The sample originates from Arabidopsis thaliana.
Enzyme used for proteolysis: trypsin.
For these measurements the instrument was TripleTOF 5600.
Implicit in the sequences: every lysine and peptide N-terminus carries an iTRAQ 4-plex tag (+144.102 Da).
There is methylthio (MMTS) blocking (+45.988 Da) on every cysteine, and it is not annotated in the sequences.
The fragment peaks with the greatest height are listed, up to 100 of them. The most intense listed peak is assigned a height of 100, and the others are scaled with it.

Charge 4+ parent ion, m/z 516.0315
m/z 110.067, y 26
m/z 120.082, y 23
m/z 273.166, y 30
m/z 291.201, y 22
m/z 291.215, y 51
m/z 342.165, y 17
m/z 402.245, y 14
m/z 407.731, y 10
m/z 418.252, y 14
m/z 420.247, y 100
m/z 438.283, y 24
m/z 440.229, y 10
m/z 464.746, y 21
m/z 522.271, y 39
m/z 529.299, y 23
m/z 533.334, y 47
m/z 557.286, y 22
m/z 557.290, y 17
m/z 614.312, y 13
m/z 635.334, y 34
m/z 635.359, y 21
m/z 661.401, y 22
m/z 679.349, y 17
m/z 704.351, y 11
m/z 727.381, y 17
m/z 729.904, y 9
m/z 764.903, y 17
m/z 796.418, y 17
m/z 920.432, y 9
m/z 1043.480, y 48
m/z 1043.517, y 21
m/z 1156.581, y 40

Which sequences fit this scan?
{"QFHGLSNDILMQLEK": "very high"}

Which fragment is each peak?
291.215 (y1); 533.334 (y3); 661.401 (y4); 273.166 (b1); 557.290 (b3); 614.312 (b4); 464.746 (b7(2+)); 1043.517 (b8); 1156.581 (b9); 635.334 (b10(2+)); 764.903 (b12(2+)); 402.245 (y2-18); 796.418 (b6-18); 529.299 (a3); 120.082 (F immonium)

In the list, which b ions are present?
b1, b3, b4, b7, b8, b9, b10 and b12.

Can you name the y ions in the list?
y1, y3 and y4.

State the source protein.
DExH-box ATP-dependent RNA helicase DExH12 (BRR2A, Q9SYP1), residues 1155 to 1169 (not unique: other genes encoding it, 3).